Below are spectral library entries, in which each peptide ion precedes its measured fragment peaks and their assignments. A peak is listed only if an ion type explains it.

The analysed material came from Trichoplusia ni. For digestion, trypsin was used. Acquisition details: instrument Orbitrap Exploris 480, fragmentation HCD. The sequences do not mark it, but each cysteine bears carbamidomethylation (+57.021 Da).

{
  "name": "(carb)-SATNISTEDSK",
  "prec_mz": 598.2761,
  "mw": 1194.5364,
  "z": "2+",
  "ions": [
  {"mz": 129.102, "intensity": 15, "label": "y1-H2O"},
  {"mz": 130.086, "intensity": 7, "label": "y1-NH3"},
  {"mz": 131.045, "intensity": 11, "label": "b1"},
  {"mz": 145.098, "intensity": 6, "label": "int(AT-CO)"},
  {"mz": 147.113, "intensity": 8, "label": "y1"},
  {"mz": 171.076, "intensity": 3, "label": "int(ST-H2O)"},
  {"mz": 173.092, "intensity": 3, "label": "int(AT)"},
  {"mz": 184.072, "intensity": 39, "label": "b2-H2O"},
  {"mz": 188.103, "intensity": 3, "label": "int(TN-CO)"},
  {"mz": 189.087, "intensity": 3, "label": "int(ST)"},
  {"mz": 198.088, "intensity": 4, "label": "int(TN-H2O)"},
  {"mz": 200.139, "intensity": 7, "label": "int(NI-CO)"},
  {"mz": 202.082, "intensity": 9, "label": "b2"},
  {"mz": 216.098, "intensity": 19, "label": "int(TN)"},
  {"mz": 216.134, "intensity": 6, "label": "y2-H2O"},
  {"mz": 228.135, "intensity": 3, "label": "int(NI)"},
  {"mz": 234.145, "intensity": 36, "label": "y2"},
  {"mz": 269.124, "intensity": 5, "label": "int(ATN-H2O)"},
  {"mz": 275.135, "intensity": 6, "label": "a3"},
  {"mz": 285.119, "intensity": 22, "label": "b3-H2O"},
  {"mz": 287.135, "intensity": 3, "label": "int(ATN)"},
  {"mz": 303.130, "intensity": 11, "label": "b3"},
  {"mz": 329.183, "intensity": 3, "label": "int(TNI)"},
  {"mz": 331.162, "intensity": 3, "label": "y3-H2O"},
  {"mz": 349.172, "intensity": 16, "label": "y3"},
  {"mz": 399.162, "intensity": 13, "label": "b4-H2O"},
  {"mz": 417.173, "intensity": 5, "label": "b4"},
  {"mz": 433.156, "intensity": 4, "label": "int(STED)"},
  {"mz": 460.204, "intensity": 3, "label": "y4-H2O"},
  {"mz": 478.215, "intensity": 12, "label": "y4"},
  {"mz": 524.249, "intensity": 6, "label": "y10-H2O²⁺"},
  {"mz": 530.258, "intensity": 3, "label": "b5"},
  {"mz": 561.252, "intensity": 4, "label": "y5-H2O"},
  {"mz": 579.262, "intensity": 28, "label": "y5"},
  {"mz": 648.284, "intensity": 10, "label": "y6-H2O"},
  {"mz": 666.294, "intensity": 100, "label": "y6"},
  {"mz": 761.367, "intensity": 3, "label": "y7-H2O"},
  {"mz": 779.379, "intensity": 38, "label": "y7"},
  {"mz": 875.409, "intensity": 3, "label": "y8-H2O"},
  {"mz": 876.400, "intensity": 10, "label": "y8-NH3"},
  {"mz": 893.420, "intensity": 30, "label": "y8"},
  {"mz": 977.443, "intensity": 8, "label": "y9-NH3"},
  {"mz": 994.468, "intensity": 15, "label": "y9"},
  {"mz": 1065.507, "intensity": 5, "label": "y10"}
]
}
ID confidence: 0.90

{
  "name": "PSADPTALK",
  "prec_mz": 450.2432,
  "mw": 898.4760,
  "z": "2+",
  "ions": [
  {"mz": 129.102, "intensity": 15, "label": "y1-H2O"},
  {"mz": 130.086, "intensity": 17, "label": "y1-NH3"},
  {"mz": 147.113, "intensity": 25, "label": "y1"},
  {"mz": 157.097, "intensity": 45, "label": "a2"},
  {"mz": 167.082, "intensity": 12, "label": "b2-H2O"},
  {"mz": 185.091, "intensity": 26, "label": "b2"},
  {"mz": 238.119, "intensity": 9, "label": "b3-H2O"},
  {"mz": 252.134, "intensity": 13, "label": "int(PTA-H2O)"},
  {"mz": 256.129, "intensity": 8, "label": "b3"},
  {"mz": 260.197, "intensity": 15, "label": "y2"},
  {"mz": 270.145, "intensity": 12, "label": "int(PTA)"},
  {"mz": 331.233, "intensity": 9, "label": "y3"},
  {"mz": 371.155, "intensity": 48, "label": "b4"},
  {"mz": 383.230, "intensity": 12, "label": "int(PTAL)"},
  {"mz": 432.281, "intensity": 7, "label": "y4"},
  {"mz": 441.737, "intensity": 6, "label": "precursor-NH3²⁺"},
  {"mz": 511.323, "intensity": 10, "label": "y5-H2O"},
  {"mz": 529.334, "intensity": 100, "label": "y5"},
  {"mz": 551.248, "intensity": 7, "label": "b6-H2O"},
  {"mz": 640.295, "intensity": 22, "label": "b7"},
  {"mz": 644.359, "intensity": 7, "label": "y6"},
  {"mz": 715.400, "intensity": 25, "label": "y7"},
  {"mz": 802.430, "intensity": 86, "label": "y8"}
]
}
ID confidence: 0.99

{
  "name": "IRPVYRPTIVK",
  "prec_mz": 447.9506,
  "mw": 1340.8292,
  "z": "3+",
  "ions": [
  {"mz": 129.102, "intensity": 83, "label": "y1-H2O"},
  {"mz": 130.086, "intensity": 78, "label": "y1-NH3"},
  {"mz": 136.076, "intensity": 8, "label": "immonium Y"},
  {"mz": 147.113, "intensity": 69, "label": "y1"},
  {"mz": 199.108, "intensity": 3, "label": "int(PT)"},
  {"mz": 228.170, "intensity": 5, "label": "y2-H2O"},
  {"mz": 246.181, "intensity": 14, "label": "y2"},
  {"mz": 253.166, "intensity": 41, "label": "b2-NH3"},
  {"mz": 270.192, "intensity": 19, "label": "b2"},
  {"mz": 312.192, "intensity": 3, "label": "int(PTI)"},
  {"mz": 393.243, "intensity": 16, "label": "b6²⁺"},
  {"mz": 442.276, "intensity": 3, "label": "precursor-NH3³⁺"},
  {"mz": 466.314, "intensity": 6, "label": "b4"},
  {"mz": 483.288, "intensity": 17, "label": "b8-H2O²⁺"},
  {"mz": 492.293, "intensity": 69, "label": "b8²⁺"},
  {"mz": 516.291, "intensity": 3, "label": "int(RPVY)"},
  {"mz": 536.829, "intensity": 8, "label": "y9²⁺"},
  {"mz": 539.830, "intensity": 6, "label": "b9-H2O²⁺"},
  {"mz": 548.835, "intensity": 100, "label": "b9²⁺"},
  {"mz": 557.366, "intensity": 5, "label": "y5"},
  {"mz": 598.369, "intensity": 66, "label": "b10²⁺"},
  {"mz": 606.369, "intensity": 3, "label": "y10-NH3²⁺"},
  {"mz": 629.378, "intensity": 3, "label": "b5"},
  {"mz": 714.390, "intensity": 3, "label": "int(PVYRPT)"},
  {"mz": 768.454, "intensity": 5, "label": "b6-NH3"},
  {"mz": 966.551, "intensity": 5, "label": "b8-NH3"},
  {"mz": 1096.668, "intensity": 3, "label": "b9"}
]
}
ID confidence: 0.99